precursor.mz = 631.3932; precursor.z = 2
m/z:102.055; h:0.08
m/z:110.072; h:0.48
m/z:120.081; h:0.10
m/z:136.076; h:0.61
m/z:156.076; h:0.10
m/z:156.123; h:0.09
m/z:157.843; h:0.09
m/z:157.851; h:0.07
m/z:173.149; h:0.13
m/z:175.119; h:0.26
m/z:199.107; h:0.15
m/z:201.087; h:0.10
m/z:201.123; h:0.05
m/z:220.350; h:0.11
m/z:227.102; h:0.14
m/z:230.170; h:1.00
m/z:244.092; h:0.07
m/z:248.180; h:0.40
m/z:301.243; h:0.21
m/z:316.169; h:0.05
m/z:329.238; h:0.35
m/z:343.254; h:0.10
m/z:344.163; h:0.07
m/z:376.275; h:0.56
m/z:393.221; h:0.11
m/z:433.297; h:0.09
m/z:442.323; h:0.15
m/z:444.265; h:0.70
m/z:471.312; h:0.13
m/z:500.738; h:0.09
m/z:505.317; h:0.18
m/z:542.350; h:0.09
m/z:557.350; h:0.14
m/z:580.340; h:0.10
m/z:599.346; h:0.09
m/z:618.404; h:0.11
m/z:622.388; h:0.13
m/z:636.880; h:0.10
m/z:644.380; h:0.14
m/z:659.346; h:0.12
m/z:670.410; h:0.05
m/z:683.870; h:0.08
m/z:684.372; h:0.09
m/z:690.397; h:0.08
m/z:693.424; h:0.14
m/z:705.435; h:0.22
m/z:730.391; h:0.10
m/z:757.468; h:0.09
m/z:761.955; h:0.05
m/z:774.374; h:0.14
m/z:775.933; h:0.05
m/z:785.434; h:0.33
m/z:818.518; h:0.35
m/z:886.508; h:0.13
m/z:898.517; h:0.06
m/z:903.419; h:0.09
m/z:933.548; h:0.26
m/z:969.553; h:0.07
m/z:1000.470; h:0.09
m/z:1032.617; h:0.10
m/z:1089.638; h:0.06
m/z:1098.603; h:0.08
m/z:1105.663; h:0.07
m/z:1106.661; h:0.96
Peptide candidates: {"[TMT6plex]-VDLSELK[TMT6plex]": 0.60, "[TMT6plex]-VDLSLEK[TMT6plex]": 0.30}
The order of two neighbouring residues is in doubt.
Fragment assignments (best match):
whole tag 230.170
b2+ 444.265
y1+ 376.275
b1+ 329.238
y5+ 818.518
y6+ 933.548
y4+ 705.435
a1+ 301.243
b4+ 644.380
b3+ 557.350
b6+ 886.508
precursor-H2O++ 622.388
y3+ 618.404
immonium E 102.055

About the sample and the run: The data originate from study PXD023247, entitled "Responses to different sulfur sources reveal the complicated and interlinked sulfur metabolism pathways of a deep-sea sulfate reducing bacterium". The sample analysed here came from Oceanidesulfovibrio marinus. Enzyme used for proteolysis: trypsin. The spectra come from Q Exactive Plus, and fragmentation was by HCD.